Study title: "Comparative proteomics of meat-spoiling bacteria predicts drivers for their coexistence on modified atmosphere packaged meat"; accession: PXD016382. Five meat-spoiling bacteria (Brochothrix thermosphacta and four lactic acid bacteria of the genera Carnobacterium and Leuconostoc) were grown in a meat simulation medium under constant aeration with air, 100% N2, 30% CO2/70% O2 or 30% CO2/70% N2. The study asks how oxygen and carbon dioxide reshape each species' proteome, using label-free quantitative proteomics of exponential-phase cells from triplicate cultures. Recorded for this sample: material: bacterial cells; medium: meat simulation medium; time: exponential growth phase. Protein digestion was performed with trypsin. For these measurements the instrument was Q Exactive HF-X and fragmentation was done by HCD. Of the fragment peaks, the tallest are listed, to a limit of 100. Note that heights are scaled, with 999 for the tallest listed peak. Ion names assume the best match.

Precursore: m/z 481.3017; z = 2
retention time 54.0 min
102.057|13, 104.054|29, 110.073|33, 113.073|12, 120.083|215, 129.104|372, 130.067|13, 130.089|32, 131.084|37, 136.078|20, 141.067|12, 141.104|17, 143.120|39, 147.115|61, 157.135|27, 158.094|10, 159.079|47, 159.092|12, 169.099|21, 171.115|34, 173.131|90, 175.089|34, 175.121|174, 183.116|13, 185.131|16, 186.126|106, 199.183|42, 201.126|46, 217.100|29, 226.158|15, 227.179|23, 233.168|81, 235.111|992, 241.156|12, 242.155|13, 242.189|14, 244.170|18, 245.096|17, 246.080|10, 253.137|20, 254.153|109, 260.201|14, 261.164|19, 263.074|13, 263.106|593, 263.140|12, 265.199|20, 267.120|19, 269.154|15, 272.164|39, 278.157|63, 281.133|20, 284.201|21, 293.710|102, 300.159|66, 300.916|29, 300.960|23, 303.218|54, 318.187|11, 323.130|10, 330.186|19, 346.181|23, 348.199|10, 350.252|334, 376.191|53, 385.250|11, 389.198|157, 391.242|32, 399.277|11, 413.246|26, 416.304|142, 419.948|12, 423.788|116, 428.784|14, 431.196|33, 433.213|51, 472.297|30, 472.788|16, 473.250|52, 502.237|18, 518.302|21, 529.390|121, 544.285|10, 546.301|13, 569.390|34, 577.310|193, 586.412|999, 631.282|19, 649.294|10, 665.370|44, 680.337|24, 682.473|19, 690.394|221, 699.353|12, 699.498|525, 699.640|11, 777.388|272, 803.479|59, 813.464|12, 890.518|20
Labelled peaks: 175.121 y1 +R, 303.218 y2 +K, 416.304 y3 +L, 529.390 y4 +L, 265.199 y4(2+), 586.412 y5 +G, 293.710 y5(2+), 699.498 y6 +L, 350.252 y6(2+), 423.788 y7(2+) +F, 263.106 b2 +DF, 376.191 b3 +L, 433.213 b4 +G, 546.301 b5 +L, 158.094 y1-NH3, 399.277 y3-NH3, 569.390 y5-NH3, 682.473 y6-NH3, 245.096 b2-H2O, 235.111 a2, 348.199 a3, 518.302 a5, 472.297 prec-H2O(2+), 472.788 prec-NH3(2+), 143.120 int(LG-CO), 171.115 int(LG), 199.183 int(LL-CO), 227.179 int(LL), 233.168 int(FL-CO), 242.189 int(LK), 261.164 int(FL), 284.201 int(LGL), 318.187 int(FLG), 120.083 imm. F
Candidates: {"DFLGLLKR": 0.99}
Monoisotopic mass: 960.5757 Da; Error: +13.7 ppm; Matched intensity: 63%; Bonds covered: 7 of 7; Precursor neutral mass: 960.589 Da